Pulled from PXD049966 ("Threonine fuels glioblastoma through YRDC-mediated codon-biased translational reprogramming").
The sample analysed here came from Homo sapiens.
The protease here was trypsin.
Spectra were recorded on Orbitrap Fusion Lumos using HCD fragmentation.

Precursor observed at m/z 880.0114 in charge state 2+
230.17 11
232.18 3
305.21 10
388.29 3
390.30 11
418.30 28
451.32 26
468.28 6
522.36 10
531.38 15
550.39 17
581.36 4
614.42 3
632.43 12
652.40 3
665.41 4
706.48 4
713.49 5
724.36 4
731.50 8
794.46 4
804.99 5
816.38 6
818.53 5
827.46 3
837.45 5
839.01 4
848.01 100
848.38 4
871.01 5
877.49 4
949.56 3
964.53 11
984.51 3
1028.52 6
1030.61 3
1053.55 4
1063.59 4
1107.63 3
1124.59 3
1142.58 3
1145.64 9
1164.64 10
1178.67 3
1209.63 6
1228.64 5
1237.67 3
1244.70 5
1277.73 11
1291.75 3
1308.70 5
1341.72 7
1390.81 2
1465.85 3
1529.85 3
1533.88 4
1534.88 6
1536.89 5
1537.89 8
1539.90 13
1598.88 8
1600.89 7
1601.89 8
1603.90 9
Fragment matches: y1 +K(+304.21) 451.32; y2 +V 550.39; y3 +D 665.41; y4 +E 794.46; y6 +SM(+15.99) 1028.52; y8 +TV 1228.64; y9 +I 1341.72; b1 +(+304.21)-I 418.30; b2 +I 531.38; b3 +T 632.43; b4 +V 731.50; b5 +S 818.53; b8 +M(+15.99)ED 1209.63; b9 +V 1308.70; y5-CH4SO 877.49; y6-CH4SO 964.53; y7-CH4SO 1063.59; y8-CH4SO 1164.64; y9-CH4SO 1277.73; b3-H2O 614.42; b4-H2O 713.49; b7-CH4SO 1030.61; b8-CH4SO 1145.64; b9-CH4SO 1244.70; a1 390.30; parent-CH4SO^2 848.01; parent-H2O^2 871.01; tag ion 305.21
Assignment: (+304.21)-IITVSM(+15.99)EDVK(+304.21)
Estimated confidence: 99%
Could also be: nothing close
Modified residues: a TMTpro tag on the N-terminus, oxidation on M6 and a TMTpro tag on K10
Formula: C65[13C]14H137N13[15N]4O24S
Calculated mass: 1758.0094 Da
Backbone bonds with an ion: 9 of 9
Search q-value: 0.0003
Protein match: RNA cytosine C(5)-methyltransferase NSUN2 (NSUN2, Q08J23)
Observed mass: 1758.008 Da
Order taken from the database: none